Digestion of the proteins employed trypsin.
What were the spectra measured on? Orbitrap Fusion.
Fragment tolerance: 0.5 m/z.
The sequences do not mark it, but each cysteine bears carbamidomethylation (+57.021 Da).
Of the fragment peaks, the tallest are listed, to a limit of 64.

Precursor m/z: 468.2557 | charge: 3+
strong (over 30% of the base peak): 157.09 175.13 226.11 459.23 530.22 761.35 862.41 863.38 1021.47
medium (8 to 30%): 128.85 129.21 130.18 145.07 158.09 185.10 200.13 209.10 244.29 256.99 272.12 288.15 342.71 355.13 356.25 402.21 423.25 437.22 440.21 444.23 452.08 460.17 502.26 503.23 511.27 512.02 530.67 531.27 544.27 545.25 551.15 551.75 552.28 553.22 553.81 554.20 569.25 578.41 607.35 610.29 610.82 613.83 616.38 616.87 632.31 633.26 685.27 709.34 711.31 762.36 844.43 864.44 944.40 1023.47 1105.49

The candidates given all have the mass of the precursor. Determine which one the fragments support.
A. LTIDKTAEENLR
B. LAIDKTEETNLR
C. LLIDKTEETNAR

Candidate B. Series b and y, matched ions: 6 for A, 12 for B and 2 for C.

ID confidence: 99%
Peak identities: 862.41 (y7), 761.35 (y6), 157.09 (a2 or y1-H2O), 175.13 (y1), 863.38 (y7 iso1), 632.31 (y5), 185.10 (b2), 844.43 (y7-H2O), 402.21 (y3), 553.22 (y9²⁺), 288.15 (y2), 610.29 (y10²⁺), 762.36 (y6 iso1), 633.26 (y5 iso1), 1105.49 (y9), 503.23 (y4)